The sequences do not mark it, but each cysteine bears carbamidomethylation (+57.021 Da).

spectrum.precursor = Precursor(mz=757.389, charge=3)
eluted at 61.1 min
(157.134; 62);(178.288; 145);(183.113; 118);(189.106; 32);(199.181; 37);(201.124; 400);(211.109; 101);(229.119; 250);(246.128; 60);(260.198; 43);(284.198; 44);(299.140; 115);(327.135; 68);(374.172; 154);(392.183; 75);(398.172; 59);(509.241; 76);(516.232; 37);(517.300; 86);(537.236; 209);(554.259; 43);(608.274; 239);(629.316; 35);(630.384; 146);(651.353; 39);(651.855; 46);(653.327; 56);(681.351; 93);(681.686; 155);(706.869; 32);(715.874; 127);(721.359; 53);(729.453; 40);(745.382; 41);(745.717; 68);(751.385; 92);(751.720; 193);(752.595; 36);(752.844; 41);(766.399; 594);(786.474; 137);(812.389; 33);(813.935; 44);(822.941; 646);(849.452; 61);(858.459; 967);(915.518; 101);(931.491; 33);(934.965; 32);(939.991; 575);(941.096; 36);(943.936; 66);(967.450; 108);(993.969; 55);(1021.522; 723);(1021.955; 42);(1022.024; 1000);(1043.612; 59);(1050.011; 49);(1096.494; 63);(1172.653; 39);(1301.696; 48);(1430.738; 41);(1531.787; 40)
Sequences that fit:
  EVYYALTEEEKEGVLEQLK, 0.99
Modifications: none
Formula: C102H160N22O36
Theoretical neutral mass: 2269.1366 Da
Matched intensity: 85%
Bonds covered: 15 of 18
Organism: Escherichia coli
Neutral mass: 2269.145 Da
Order not fixed by the main ion series: E1-V2, E16-Q17, L18-K19
Peak annotations: 1022.024 is y(17) 2+ isotope | 858.459 is y(15) 2+ | 1021.522 is y(17) 2+ | 822.941 is y(14) 2+ | 766.399 is y(13) 2+ | 939.991 is y(16) 2+ | 201.124 is a(2) | 229.119 is b(2) | 608.274 is b(5)-H2O | 537.236 is b(4)-H2O | 751.720 is prec-NH3 3+ | 681.686 is y(17) 3+ isotope | 374.172 is b(3)-H2O | 630.384 is y(5) | 786.474 is y(7) | 715.874 is y(12) 2+ | 299.140 is int. YY-CO | 211.109 is b(2)-H2O | 915.518 is y(8) | 681.351 is y(17) 3+ | 751.385 is prec-H2O 3+ | 517.300 is y(4) | 392.183 is b(3) | 327.135 is int. YY | 849.452 is y(15)-H2O 2+ | 1043.612 is y(9) | 398.172 is int. YYA | 721.359 is b(6)-H2O | 1301.696 is y(11) | 651.855 is y(11) 2+ isotope | 813.935 is y(14)-H2O 2+ | 260.198 is y(2) | 1430.738 is y(12) | 1531.787 is y(13) | 729.453 is y(6) | 651.353 is y(11) 2+ | 1172.653 is y(10) | 516.232 is int. EEEK | 706.869 is y(12)-H2O 2+
Apparently also in the isolation window: ATIVNAGSSDFLEGEQVEYSR/3 at m/z 758.03, with 554.259 is y(4) | 653.327 is y(5) | 967.450 is y(8) | 1096.494 is y(9)

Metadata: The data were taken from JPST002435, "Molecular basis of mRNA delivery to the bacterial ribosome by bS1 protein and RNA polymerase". In terms of species, the sample is from Escherichia coli. Sample conditions: fraction: peptide SEC fraction 8. Proteins were digested with trypsin. Fragment spectra were generated by HCD and measured on Orbitrap Fusion Lumos.